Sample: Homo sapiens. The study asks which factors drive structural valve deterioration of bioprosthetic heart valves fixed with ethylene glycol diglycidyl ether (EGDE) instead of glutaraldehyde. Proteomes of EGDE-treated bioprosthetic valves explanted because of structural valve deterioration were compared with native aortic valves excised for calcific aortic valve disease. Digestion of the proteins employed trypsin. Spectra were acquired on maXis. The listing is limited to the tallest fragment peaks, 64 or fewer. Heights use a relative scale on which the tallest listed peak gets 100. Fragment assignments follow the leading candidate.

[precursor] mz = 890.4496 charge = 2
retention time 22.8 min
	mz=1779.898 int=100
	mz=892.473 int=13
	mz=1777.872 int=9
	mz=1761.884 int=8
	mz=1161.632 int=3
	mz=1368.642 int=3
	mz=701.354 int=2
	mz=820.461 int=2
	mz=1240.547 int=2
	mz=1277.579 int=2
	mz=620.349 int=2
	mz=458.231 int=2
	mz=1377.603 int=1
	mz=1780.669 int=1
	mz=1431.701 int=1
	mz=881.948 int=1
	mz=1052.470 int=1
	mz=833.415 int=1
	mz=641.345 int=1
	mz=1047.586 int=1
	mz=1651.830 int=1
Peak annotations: 620.349 y5, 820.461 y7 +SL, 1047.586 y9 +QV, 1161.632 y10 +N, 881.948 precursor-17^2+, 1779.898 precursor
Proposed sequence: EEMTKNQVSLTC[Carbamidomethyl]LVK (90%)
Elemental formula: C74H130N20O26S2
Theoretical neutral mass: 1778.8907 Da
Error: -3.4 ppm
Share of listed intensity explained: 69%
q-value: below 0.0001
Precursor neutral mass: 1778.885 Da
Order taken from the database: E1-K5, Q7-V8, S9-L10, T11-K15